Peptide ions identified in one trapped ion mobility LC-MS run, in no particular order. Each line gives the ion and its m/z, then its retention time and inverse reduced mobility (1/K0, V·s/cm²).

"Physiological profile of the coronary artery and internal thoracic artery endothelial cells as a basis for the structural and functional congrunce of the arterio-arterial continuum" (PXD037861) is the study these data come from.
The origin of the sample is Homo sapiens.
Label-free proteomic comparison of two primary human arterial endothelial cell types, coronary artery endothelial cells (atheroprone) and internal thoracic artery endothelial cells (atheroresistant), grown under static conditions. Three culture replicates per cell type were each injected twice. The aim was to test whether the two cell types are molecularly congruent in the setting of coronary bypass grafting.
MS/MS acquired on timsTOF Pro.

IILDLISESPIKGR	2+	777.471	31.7	1.094
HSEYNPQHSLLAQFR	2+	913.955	21.3	1.141
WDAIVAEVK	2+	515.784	23.5	0.863
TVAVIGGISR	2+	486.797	18.1	0.858
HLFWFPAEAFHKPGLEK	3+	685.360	29.9	0.994
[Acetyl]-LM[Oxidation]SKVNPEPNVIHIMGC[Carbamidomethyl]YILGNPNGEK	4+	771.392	34.0	0.991
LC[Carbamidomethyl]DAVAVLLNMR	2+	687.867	38.5	0.996
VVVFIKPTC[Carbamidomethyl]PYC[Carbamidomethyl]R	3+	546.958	22.5	0.893
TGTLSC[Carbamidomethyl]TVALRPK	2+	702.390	15.4	1.048
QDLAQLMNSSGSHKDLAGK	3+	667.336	19.4	0.927
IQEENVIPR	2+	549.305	15.6	0.887
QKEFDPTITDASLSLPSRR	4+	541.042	24.1	0.890
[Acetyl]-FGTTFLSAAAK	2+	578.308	23.7	0.904
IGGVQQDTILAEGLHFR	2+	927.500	31.1	1.167
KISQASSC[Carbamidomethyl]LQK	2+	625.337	7.8	0.947
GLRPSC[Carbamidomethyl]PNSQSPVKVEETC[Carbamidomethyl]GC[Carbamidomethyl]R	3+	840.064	13.4	0.970
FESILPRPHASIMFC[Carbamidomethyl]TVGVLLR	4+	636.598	38.6	0.953
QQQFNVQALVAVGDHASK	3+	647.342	28.9	0.962
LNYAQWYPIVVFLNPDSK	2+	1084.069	46.8	1.238
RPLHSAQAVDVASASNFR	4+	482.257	15.6	0.866
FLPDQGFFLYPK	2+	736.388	36.3	1.056
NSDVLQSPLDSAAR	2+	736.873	21.0	1.020
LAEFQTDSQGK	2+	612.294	12.0	0.942
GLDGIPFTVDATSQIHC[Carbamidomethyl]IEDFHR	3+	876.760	35.3	1.091
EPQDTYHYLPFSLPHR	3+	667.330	28.5	0.940
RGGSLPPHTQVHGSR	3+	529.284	6.8	0.864
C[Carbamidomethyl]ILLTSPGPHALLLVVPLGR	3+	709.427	40.7	0.917